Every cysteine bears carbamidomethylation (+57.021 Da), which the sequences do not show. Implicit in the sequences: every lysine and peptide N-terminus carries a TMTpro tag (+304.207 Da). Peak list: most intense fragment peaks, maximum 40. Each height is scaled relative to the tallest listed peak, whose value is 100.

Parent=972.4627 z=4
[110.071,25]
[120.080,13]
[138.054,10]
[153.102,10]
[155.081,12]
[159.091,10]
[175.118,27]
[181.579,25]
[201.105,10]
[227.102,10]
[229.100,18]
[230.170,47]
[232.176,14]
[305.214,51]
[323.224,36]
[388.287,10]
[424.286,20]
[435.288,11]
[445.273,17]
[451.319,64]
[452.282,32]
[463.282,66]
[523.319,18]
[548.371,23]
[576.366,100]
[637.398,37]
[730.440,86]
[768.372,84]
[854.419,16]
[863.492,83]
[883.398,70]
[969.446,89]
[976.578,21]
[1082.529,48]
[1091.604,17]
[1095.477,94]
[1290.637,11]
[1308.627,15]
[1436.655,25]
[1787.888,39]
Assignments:
y1 +R	175.118
y7	768.372
y8 +N(+0.98)	883.398
y10 +PD	1095.477
y13 +PMI	1436.655
b2 +GT	463.282
b3 +I	576.366
b5 +PG	730.440
b2-H2O	445.273
a2	435.288
a3	548.371
int PG	155.081
int PM-CO	201.105
int PE	227.102
int PM	229.100
imm. H	110.071
intact tag	305.214
Candidates:
  GTIPGPPMGPGPAMGPEGAANMGTPMIPDN(+0.98)GAVHNDR (low)

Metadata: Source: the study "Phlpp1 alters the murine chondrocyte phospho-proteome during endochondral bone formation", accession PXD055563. The sample was taken from Mus musculus. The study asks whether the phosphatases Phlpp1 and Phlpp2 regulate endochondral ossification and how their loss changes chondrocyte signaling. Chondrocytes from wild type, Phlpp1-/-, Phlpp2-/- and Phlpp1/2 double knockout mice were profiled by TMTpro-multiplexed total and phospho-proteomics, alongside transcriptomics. Experimental condition: material: chondrocytes; extract: total protein (unenriched); fraction: 11. enzyme=trypsin. The instrument in this experiment was Orbitrap Fusion Lumos.